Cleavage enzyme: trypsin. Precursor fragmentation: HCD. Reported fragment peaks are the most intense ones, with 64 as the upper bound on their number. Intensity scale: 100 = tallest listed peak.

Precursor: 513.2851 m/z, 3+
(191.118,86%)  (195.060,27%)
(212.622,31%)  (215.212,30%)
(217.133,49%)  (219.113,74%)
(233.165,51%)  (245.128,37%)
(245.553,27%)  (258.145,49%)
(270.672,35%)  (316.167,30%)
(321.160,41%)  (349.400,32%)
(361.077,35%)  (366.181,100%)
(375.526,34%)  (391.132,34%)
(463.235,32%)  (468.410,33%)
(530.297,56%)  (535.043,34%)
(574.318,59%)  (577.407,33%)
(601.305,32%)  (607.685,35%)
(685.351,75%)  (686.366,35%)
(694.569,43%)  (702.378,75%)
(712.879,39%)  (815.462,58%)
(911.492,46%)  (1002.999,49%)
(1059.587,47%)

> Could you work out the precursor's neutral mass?
1536.833 Da, which is the difference m/z − 1.00728 multiplied by 3.

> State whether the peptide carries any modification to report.
No, none to report.

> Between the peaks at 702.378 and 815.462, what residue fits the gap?
Between the peaks lies a gap of 113.084, matching leucine or isoleucine (L/I), for which the residue mass is 113.084.

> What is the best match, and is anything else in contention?
#1 AFFLPFIQDALQK, secure

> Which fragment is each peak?
191.118 → a2
217.133 → internal PF-28
219.113 → b2
245.128 → internal PF
258.145 → y2-17
366.181 → b3
530.297 → y9(2+)
574.318 → y5
685.351 → y6-17
702.378 → y6
815.462 → y7
1059.587 → y9

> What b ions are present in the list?
b2 and b3.

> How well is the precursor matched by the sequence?
Error -0.4 ppm vs. calculated m/z 513.2853.

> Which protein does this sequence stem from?
Arginine--tRNA ligase (argS, Q8KGF3), residues 3 to 15.